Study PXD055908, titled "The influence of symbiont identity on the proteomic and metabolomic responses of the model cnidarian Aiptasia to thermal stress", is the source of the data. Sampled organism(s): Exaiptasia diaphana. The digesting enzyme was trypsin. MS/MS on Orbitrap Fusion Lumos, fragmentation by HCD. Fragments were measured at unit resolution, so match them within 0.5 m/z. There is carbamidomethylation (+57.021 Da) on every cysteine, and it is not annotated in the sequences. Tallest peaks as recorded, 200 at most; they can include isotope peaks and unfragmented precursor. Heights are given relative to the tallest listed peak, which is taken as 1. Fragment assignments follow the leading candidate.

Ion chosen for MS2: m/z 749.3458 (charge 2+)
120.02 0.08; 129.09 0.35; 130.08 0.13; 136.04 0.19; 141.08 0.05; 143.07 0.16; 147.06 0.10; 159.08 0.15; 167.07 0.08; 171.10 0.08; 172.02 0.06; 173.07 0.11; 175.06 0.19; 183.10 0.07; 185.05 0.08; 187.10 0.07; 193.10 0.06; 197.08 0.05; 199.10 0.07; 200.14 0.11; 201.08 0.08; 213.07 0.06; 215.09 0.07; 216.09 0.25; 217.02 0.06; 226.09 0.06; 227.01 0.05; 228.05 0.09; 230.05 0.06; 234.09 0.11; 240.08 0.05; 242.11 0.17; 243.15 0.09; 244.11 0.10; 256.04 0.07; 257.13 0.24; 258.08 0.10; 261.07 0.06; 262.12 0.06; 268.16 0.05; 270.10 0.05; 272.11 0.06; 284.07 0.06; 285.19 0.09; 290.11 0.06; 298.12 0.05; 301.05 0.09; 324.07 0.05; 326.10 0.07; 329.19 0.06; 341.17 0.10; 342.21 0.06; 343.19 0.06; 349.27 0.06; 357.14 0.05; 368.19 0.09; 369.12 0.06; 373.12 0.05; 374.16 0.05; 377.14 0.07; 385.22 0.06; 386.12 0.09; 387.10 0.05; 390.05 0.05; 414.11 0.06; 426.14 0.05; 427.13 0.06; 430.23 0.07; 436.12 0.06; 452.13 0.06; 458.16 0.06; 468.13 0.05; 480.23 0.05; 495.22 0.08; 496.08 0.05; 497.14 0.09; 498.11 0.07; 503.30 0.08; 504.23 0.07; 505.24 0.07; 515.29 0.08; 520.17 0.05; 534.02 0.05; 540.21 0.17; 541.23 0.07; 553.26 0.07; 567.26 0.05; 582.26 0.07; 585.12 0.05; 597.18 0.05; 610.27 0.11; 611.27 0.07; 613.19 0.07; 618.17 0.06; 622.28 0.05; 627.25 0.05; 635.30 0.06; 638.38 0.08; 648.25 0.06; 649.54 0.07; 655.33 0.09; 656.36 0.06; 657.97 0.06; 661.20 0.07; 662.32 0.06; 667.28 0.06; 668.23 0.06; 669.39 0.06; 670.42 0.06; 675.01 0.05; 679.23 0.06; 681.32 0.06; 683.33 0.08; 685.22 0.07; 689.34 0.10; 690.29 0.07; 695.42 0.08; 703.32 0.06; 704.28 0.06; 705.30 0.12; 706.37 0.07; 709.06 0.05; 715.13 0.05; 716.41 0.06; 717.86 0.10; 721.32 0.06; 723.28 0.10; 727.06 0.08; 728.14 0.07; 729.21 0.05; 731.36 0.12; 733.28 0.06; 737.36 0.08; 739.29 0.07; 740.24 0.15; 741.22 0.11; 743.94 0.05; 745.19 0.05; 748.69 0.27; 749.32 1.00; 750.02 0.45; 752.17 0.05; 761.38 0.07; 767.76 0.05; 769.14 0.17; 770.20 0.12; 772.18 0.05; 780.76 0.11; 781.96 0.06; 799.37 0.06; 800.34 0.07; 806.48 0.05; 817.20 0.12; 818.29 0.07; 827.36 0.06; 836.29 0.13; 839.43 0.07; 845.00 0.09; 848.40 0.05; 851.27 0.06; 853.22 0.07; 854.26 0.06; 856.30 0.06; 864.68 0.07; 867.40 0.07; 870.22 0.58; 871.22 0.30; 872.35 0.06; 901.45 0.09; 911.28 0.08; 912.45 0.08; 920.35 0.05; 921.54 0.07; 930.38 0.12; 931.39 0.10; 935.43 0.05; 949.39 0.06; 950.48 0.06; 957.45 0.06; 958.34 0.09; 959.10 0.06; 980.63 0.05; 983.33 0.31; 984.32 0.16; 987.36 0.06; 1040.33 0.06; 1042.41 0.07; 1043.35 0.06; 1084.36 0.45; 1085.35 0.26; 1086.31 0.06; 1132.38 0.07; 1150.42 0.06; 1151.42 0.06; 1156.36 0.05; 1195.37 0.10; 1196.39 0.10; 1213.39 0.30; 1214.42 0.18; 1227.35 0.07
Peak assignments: 175.06 y(1) +R; 290.11 y(2) +D; 377.14 y(3) +S; 540.21 y(4) +Y; 769.14 y(6) +ND; 870.22 y(7) +T; 983.33 y(8) +I; 1084.36 y(9) +T; 1213.39 y(10) +E; 414.11 b(5); 958.34 b(10); 497.14 b(6)-H2O; 386.12 a(5); 740.24 precursor-H2O^2; 136.04 Y immonium; 541.23 y(4) 13C; 871.22 y(7) 13C; 984.32 y(8) 13C; 1085.35 y(9) 13C; 1214.42 y(10) 13C
Assignment: GGGIETITNDYSDR, 0.99
Molecular formula: C61H96N18O26 | Monoisotopic mass: 1496.6743 Da | Precursor mass error: +1.8 ppm | Intensity explained: 21% | Cleavages seen: 9 of 13 | Protein: Heat shock 70 kDa protein 4-like (A0A913XJ67) | Location: 20-33 | Taxon: Exaiptasia diaphana | Neutral mass: 1496.677 Da | Residues whose order the peaks leave open: G1-I4, N9-D10